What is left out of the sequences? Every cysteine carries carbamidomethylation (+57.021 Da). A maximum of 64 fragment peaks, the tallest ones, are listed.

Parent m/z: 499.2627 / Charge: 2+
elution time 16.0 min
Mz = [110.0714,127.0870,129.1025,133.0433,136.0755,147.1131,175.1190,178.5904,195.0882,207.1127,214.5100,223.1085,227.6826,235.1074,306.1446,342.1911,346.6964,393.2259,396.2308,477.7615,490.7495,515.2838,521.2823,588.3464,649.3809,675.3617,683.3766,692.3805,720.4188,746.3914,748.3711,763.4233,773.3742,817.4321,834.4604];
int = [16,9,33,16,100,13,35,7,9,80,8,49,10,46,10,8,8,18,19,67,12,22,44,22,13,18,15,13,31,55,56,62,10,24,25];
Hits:
#1 YAAK(carb)QFAR [0.90]
Matched intensity: 56%
Observed mass: 996.511 Da
Annotation:
m/z 136.0755: imm. Y
m/z 175.1190: y1+
m/z 207.1127: a2+
m/z 235.1074: b2+
m/z 306.1446: b3+
m/z 346.6964: y5++
m/z 393.2259: y3+
m/z 490.7495: precursor-NH3++
m/z 521.2823: y4+
m/z 675.3617: y5-NH3+
m/z 692.3805: y5+
m/z 746.3914: y6-NH3+
m/z 763.4233: y6+
m/z 817.4321: y7-NH3+
m/z 834.4604: y7+

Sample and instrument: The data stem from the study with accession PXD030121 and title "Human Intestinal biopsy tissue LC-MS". Taxon: Homo sapiens. The sample: material: colon biopsy tissue; clinical group: severe ulcerative colitis; treatment: none (no infliximab history). The proteins had been digested by trypsin. Spectra were acquired by HCD fragmentation; the instrument was Orbitrap Exploris 480.